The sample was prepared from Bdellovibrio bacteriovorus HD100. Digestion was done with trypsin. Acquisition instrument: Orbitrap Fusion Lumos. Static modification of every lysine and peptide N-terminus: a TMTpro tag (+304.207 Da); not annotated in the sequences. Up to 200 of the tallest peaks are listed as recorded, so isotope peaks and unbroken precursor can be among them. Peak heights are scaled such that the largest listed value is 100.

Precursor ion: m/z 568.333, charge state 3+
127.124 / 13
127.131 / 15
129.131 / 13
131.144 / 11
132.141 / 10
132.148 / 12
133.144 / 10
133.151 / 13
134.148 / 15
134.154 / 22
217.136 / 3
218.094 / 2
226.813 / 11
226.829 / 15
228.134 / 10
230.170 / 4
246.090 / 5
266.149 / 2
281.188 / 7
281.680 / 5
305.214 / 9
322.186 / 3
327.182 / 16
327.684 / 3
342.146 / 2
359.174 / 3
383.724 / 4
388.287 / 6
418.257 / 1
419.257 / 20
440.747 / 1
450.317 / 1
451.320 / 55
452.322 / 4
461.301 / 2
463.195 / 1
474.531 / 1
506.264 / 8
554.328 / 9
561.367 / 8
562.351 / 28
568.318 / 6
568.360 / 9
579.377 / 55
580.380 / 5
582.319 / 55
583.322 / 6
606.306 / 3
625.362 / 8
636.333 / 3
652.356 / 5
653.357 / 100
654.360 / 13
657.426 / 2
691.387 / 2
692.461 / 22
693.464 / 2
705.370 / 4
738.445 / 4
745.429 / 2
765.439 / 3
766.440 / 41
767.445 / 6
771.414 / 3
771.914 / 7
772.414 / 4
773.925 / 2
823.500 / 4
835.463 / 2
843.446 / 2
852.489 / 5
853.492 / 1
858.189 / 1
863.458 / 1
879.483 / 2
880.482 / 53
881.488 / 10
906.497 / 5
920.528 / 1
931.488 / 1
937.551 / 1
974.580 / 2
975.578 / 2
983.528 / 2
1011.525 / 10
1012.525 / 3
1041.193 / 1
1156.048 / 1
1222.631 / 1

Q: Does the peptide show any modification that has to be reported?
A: No, none to report.

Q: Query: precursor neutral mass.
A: Mass (neutral) 1701.977 Da, computed as (m/z − 1.00728) × 3.

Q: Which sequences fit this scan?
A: {"NYAINMLQK": "almost certain, 99%"}

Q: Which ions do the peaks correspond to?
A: reporter ion at 127.12, reporter ion at 127.13, reporter ion at 129.13, reporter ion at 131.14, reporter ion at 132.14, reporter ion at 132.15, reporter ion at 133.14, reporter ion at 133.15, reporter ion at 134.15, reporter ion at 134.15, int. NM-CO at 218.09, int. IN at 228.13, int. NM at 246.09, y2-NH3 2+ at 281.68, cleaved tag at 305.21, int. INM at 359.17, b1 at 419.26, y1 at 451.32, y1 isotope at 452.32, a2 at 554.33, y2-H2O at 561.37, y2-NH3 at 562.35, y2 at 579.38, y2 isotope at 580.38, b2 at 582.32, b2 isotope at 583.32, a3 at 625.36, b3-NH3 at 636.33, b3 at 653.36, b3 isotope at 654.36, y3 at 692.46, y3 isotope at 693.46, a4 at 738.45, b4 at 766.44, b4 isotope at 767.45, y4 at 823.50, a5 at 852.49, a5 isotope at 853.49, b5-NH3 at 863.46, b5 at 880.48, b5 isotope at 881.49, y5 at 937.55, a6 at 983.53, b6 at 1011.53, b6 isotope at 1012.53

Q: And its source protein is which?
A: Putative membrane protein (Bd2150, Q6ML68), residues 110 to 118.